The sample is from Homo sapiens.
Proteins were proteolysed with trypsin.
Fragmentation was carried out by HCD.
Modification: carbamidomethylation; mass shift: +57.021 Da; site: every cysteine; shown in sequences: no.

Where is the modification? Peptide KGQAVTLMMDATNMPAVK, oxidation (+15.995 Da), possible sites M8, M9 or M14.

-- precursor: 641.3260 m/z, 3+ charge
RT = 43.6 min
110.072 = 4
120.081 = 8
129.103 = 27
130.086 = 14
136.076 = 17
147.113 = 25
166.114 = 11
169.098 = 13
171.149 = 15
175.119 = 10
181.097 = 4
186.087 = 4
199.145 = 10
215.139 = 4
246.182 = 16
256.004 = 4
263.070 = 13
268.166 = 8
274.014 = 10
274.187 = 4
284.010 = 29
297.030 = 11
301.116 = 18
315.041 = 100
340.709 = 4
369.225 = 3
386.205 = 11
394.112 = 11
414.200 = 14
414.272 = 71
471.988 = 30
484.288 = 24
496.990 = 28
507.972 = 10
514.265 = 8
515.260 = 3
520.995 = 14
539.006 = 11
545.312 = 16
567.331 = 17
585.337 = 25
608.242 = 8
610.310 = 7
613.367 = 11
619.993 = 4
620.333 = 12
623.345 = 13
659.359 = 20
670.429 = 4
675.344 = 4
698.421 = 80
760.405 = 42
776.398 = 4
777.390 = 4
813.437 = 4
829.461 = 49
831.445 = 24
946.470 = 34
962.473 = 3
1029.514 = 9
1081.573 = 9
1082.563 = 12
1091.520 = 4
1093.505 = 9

Position of the modification: M9. Written out: KGQAVTLMM(ox)DATNMPAVK. What is seen for b_8 at 829.461 and y_10 at 1093.505 fits M9 and does not fit M8. Putting the modification on M9 matches y_7 at 760.405, y_8 at 831.445 and y_9 at 946.470; putting it on M14 does not.

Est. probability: 99%
Interpreted peaks:
y_1-H2O: 129.103
y_1-NH3: 130.086
y_1: 147.113
b_2-NH3: 169.098
internal GQ: 186.087
internal TL: 215.139
y_2: 246.182
internal M(ox)D: 263.070
internal PAV: 268.166
b_7-H2O^2: 340.709
internal MM(ox)D: 394.112
y_4: 414.272
b_5: 484.288
y_5: 545.312
b_6-H2O: 567.331
b_6: 585.337
parent-CH4SO^3: 619.993
y_6: 659.359
a_7: 670.429
b_7: 698.421
y_7: 760.405
y_8-H2O: 813.437
b_8: 829.461
y_8: 831.445
y_9: 946.470
b_10: 1091.520
y_10: 1093.505